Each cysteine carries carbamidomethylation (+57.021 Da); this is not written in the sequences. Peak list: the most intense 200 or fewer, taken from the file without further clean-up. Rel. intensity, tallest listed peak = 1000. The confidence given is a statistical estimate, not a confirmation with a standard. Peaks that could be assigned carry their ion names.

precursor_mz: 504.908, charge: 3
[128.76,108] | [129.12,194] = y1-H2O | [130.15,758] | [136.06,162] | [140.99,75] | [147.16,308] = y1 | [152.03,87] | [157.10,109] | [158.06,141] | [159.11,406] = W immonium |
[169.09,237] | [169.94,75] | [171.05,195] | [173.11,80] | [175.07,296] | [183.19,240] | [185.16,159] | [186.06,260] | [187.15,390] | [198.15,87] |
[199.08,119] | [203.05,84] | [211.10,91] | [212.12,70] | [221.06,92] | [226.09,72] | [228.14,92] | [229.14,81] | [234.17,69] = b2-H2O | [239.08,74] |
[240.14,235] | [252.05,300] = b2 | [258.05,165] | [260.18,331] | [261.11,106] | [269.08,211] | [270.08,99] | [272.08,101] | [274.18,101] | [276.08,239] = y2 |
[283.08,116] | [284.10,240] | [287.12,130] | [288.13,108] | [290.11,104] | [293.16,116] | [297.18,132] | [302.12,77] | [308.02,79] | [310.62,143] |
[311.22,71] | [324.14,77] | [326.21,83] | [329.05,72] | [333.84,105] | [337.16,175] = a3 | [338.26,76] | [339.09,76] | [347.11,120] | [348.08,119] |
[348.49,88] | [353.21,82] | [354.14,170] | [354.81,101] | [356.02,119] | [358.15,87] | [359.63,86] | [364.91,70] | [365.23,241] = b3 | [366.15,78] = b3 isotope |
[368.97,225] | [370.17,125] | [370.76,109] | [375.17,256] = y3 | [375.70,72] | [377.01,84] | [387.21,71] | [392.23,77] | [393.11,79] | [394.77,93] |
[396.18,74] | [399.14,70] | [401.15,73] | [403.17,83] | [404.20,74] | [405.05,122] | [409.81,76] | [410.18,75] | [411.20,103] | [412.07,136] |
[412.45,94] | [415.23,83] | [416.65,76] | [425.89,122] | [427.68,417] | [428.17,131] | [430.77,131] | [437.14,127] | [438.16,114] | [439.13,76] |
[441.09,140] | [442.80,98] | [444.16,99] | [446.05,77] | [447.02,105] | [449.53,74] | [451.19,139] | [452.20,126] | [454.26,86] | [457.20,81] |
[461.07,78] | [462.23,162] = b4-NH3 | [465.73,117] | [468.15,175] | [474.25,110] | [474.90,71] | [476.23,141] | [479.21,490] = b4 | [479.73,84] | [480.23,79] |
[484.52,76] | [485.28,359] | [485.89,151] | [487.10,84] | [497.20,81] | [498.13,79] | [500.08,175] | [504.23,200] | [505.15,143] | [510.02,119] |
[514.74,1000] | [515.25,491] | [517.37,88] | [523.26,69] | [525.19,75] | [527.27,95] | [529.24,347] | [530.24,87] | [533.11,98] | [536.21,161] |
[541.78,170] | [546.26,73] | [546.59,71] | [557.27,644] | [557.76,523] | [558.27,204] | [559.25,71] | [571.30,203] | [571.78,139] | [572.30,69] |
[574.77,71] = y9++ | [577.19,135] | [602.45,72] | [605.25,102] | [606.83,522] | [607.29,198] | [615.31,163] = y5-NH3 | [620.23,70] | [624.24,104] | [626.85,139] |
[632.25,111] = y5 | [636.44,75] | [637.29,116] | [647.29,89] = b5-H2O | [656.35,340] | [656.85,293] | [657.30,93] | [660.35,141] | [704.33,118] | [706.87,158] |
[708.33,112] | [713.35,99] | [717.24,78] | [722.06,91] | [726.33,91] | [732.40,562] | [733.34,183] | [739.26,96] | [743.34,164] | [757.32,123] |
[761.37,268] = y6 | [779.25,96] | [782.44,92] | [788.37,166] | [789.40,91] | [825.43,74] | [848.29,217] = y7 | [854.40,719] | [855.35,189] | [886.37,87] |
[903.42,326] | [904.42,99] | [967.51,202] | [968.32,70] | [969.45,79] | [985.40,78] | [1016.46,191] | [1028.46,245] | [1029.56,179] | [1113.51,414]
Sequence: HNLNWSEQEVEK, 99%
PTMs: none
Chemical formula: C65H97N19O23
Share of listed intensity explained: 12%
Cleavages seen: 9 of 11
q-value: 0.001
From protein: Toll-Interleukin receptor (Tery_4264, Q10WW3)
Residues: 507-518
Protein's organism: Trichodesmium erythraeum
Order taken from the database: H1-N2, Q8-E9

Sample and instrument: Material from Trichodesmium erythraeum IMS101 was analysed. Experimental condition: strain: IMS101. The peptides come from proteins digested with trypsin. The data come from Orbitrap Fusion. Low-resolution MS/MS; allow 0.5 m/z on fragment masses.